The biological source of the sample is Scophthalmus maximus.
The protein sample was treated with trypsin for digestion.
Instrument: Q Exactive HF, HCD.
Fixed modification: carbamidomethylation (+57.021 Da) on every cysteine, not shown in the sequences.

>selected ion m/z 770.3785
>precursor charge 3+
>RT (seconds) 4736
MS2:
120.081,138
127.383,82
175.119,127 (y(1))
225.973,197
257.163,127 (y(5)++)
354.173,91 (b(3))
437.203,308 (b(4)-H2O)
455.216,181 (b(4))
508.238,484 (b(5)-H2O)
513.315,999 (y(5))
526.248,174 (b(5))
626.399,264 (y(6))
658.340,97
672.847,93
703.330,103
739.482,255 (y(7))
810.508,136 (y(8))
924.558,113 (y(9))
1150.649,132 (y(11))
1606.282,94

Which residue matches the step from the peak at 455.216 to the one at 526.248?
The difference is 71.032, which corresponds to alanine (A), residue mass 71.037.

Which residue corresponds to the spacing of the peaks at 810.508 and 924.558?
The residue matching the gap of 114.050 is asparagine (N), residue mass 114.043.

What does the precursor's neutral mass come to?
2308.114 Da, obtained as 3 × (m/z − 1.00728).

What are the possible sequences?
#1 [Gln->pyro-Glu]-QLETALEEM[Oxidation]DPENALLPAGLR 90%

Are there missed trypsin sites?
The peptide contains none.